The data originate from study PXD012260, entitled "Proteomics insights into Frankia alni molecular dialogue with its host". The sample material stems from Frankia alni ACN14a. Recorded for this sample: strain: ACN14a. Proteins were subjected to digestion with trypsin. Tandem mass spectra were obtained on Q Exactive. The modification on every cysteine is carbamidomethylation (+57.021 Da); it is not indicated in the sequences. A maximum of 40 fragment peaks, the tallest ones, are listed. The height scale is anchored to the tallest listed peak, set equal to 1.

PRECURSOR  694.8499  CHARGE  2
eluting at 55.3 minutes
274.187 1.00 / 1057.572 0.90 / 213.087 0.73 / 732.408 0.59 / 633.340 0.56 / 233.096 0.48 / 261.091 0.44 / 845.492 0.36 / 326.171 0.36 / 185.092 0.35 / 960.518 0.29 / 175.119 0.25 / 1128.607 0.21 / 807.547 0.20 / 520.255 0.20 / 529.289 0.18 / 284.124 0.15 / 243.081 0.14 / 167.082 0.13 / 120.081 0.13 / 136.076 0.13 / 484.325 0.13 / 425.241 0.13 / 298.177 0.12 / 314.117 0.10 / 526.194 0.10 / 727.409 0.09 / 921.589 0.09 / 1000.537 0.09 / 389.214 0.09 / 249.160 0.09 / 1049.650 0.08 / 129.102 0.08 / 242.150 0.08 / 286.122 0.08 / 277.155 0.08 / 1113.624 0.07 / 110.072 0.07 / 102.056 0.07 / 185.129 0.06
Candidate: EMAPDIVLMDVR (99%)
Modifications: none
Molecular formula: C59H101N15O19S2
Intensity explained: 81%
Cleavages seen: 10 of 11
Order not fixed by the main ion series: E1-M2
Peak identities: 102.056 = a1, 175.119 = y1, 185.092 = internal-PD-CO, 213.087 = internal-PD, 233.096 = a2, 243.081 = b2-H2O, 261.091 = b2, 274.187 = y2, 284.124 = internal-APD, 314.117 = b3-H2O, 326.171 = internal-PDI, 389.214 = y3, 425.241 = internal-PDIV, 520.255 = y4, 526.194 = b5-H2O, 529.289 = y9^2, 633.340 = y5, 732.408 = y6, 845.492 = y7, 960.518 = y8, 1057.572 = y9, 1128.607 = y10